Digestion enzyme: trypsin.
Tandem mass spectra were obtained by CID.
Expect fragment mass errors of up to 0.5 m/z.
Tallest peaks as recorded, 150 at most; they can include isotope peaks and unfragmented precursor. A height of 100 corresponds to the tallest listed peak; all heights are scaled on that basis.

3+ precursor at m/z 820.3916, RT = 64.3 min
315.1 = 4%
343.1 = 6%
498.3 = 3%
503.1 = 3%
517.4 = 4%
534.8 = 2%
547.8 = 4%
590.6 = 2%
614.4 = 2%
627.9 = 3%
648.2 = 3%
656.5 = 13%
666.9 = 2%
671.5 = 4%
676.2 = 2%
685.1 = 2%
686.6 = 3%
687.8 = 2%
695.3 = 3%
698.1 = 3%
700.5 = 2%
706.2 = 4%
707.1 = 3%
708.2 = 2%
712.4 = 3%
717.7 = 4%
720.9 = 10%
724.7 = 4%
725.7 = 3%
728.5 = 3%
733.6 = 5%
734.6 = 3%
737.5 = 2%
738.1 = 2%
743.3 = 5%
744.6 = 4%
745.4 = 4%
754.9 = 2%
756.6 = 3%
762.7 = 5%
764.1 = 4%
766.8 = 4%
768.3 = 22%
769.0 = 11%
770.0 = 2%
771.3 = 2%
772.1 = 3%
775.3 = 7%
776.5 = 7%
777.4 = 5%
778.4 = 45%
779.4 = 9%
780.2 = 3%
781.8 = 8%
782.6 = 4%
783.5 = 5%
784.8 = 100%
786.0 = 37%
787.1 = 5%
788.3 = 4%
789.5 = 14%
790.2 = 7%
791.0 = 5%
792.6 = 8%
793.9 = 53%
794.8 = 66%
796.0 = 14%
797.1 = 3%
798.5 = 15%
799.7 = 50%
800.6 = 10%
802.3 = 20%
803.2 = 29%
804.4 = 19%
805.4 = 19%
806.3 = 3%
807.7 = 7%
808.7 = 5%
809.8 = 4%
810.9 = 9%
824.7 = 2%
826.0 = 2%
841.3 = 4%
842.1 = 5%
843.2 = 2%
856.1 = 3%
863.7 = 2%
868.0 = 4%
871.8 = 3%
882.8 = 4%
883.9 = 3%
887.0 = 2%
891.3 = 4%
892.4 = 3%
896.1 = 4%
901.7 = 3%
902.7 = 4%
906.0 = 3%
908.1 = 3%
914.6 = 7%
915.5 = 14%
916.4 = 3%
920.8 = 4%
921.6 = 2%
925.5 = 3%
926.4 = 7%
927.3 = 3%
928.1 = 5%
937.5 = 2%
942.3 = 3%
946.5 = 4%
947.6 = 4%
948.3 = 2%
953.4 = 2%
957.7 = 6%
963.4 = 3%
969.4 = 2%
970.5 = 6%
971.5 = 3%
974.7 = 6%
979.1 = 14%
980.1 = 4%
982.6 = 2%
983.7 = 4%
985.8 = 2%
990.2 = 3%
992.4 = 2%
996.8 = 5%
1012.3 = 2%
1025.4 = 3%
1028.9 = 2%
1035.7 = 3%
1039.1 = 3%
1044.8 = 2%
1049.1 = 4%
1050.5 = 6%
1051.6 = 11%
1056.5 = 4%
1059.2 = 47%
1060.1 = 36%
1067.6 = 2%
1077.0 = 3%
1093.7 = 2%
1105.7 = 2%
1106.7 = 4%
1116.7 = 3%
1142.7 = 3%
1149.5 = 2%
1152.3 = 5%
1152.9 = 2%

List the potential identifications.
1) [Carbamidomethyl]-VWC[Carbamidomethyl]QFLQEGC[Carbamidomethyl]HPLVTSAVDR | good

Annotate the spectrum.
m/z 343.1: b2
m/z 503.1: b3
m/z 656.5: y12^2
m/z 720.9: y13^2
m/z 778.4: b5
m/z 779.4: b5 iso1
m/z 784.8: y14^2
m/z 891.3: b6
m/z 892.4: b6 iso1
m/z 979.1: y17^2
m/z 1059.2: y18^2

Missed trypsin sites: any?
It has none.